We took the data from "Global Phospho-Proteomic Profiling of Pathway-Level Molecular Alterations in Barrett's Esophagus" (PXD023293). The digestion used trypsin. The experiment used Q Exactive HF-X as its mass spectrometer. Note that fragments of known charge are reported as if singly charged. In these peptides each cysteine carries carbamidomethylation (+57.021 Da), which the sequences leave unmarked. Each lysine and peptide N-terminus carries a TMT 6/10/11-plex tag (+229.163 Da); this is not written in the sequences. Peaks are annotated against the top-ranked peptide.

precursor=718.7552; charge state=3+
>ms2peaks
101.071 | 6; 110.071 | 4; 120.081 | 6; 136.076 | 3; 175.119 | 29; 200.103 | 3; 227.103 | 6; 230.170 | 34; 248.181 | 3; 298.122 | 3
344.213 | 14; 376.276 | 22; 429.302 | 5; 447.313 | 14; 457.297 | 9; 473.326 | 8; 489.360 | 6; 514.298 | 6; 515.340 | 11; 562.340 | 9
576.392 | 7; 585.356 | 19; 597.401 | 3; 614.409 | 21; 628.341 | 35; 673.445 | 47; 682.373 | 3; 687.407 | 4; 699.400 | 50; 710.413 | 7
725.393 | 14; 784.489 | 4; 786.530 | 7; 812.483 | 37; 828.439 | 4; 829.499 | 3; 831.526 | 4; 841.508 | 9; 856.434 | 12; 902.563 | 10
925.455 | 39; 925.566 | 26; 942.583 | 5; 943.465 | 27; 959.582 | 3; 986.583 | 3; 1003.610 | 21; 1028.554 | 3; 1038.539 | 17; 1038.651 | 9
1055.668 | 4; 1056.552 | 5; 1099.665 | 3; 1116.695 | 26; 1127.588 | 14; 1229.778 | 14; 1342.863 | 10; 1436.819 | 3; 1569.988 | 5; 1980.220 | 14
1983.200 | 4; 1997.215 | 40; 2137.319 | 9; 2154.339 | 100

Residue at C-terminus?
K (lysine).

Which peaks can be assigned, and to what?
{"376.276": "y1 +K", "489.360": "y2 +L", "576.392": "y3 +S", "673.445": "y4 +P", "786.530": "y5 +L", "514.298": "b2 +FH", "628.341": "b3 +N", "725.393": "b4 +P", "856.434": "b5 +M", "943.465": "b6 +S", "1056.552": "b7 +I", "1127.588": "b8 +A", "597.401": "y9-H2O++", "925.455": "b6-H2O", "1038.539": "b7-H2O", "828.439": "a5", "1028.554": "a7", "101.071": "immonium Q", "110.071": "immonium H", "120.081": "immonium F", "230.170": "intact tag"}

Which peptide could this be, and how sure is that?
FHNPMSIAQILPSLK, 0.99

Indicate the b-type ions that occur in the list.
b2, b3, b4, b5, b6, b7 and b8.

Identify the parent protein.
Cobalamin binding intrinsic factor (CBLIF, P27352), residues 262 to 276.

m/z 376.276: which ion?
That peak, m/z 376.276, is y1: the last residue (K), charge 1+.

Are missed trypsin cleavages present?
Zero missed sites.